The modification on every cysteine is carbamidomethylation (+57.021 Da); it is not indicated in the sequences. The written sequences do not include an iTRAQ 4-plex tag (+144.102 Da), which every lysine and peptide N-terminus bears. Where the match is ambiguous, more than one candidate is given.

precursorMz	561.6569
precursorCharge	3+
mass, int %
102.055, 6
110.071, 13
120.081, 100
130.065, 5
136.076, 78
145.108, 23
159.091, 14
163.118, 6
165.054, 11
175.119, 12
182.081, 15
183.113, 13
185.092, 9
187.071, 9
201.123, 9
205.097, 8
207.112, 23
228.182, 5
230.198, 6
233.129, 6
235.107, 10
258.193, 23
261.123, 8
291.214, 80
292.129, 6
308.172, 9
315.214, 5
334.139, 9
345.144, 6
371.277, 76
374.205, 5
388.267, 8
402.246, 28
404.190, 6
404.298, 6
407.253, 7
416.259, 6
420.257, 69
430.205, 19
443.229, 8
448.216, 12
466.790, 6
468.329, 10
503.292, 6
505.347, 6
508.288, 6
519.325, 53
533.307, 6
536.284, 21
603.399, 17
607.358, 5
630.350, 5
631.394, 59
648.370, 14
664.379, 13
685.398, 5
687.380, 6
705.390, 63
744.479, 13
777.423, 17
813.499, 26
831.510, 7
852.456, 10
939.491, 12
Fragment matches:
y1 +K 291.21
y2 +E 420.26
y3 +V 519.33
y4 +E 648.37
y5 +G 705.39
y6 +F 852.46
y7 +S 939.49
b1 +I 258.19
b2 +I 371.28
b3 +P 468.33
b4 +Y 631.39
b5 +L 744.48
b6 +S 831.51
y2-H2O 402.25
y4-H2O 630.35
y5-H2O 687.38
b6-H2O 813.50
a1 230.20
a4 603.40
int(LS-H2O) 183.11
int(GE) 187.07
int(LS) 201.12
int(FG) 205.10
int(SF-CO) 207.11
int(PY-CO) 233.13
int(SF) 235.11
int(PY) 261.12
int(SFG) 292.13
int(FGE) 334.14
int(IPY) 374.21
imm(E) 102.06
imm(F) 120.08
imm(Y) 136.08
tag ion 145.11
Proposed peptide: IIPYLSFGEVEK 0.99
Modified residues: only the fixed ones | Elemental formula: C75[13C]6H127N15[15N]2O21 | Error: -2.7 ppm | Intensity explained: 77% | Bond coverage: 11 of 11 | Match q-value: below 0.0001 | Taxon: Mus musculus | Order not shown by the fragments: none

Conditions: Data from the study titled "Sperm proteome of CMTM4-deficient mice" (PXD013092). The sample comes from Mus musculus. Recorded for this sample: material: sperm; itraq mix: Cmtm4 knockout and wild type. Digested with trypsin. The mass spectrometer was Q Exactive.